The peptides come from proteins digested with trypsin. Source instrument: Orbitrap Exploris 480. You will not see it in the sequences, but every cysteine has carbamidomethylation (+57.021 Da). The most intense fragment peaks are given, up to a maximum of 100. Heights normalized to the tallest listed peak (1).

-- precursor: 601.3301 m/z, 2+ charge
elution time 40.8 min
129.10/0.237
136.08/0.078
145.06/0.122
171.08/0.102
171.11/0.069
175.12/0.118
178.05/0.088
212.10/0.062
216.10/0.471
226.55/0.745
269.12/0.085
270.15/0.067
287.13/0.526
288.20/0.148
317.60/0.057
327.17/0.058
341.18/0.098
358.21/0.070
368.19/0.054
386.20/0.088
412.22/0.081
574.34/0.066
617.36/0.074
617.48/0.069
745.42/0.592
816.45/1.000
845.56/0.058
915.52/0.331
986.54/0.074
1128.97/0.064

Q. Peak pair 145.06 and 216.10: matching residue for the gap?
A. The match is alanine (A): gap 71.04, residue mass 71.04.

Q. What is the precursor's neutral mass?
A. 1200.646 Da; that is (m/z − 1.00728) times 2.

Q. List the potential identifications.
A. SGAAVAGATVELR - 99%

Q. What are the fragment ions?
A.
- b2, 145.06
- int(AV), 171.11
- y1, 175.12
- b3, 216.10
- b4-H2O, 269.12
- b4, 287.13
- y2, 288.20
- a5, 358.21
- b5-H2O, 368.19
- b5, 386.20
- y5, 617.36
- y7, 745.42
- y8, 816.45
- y9, 915.52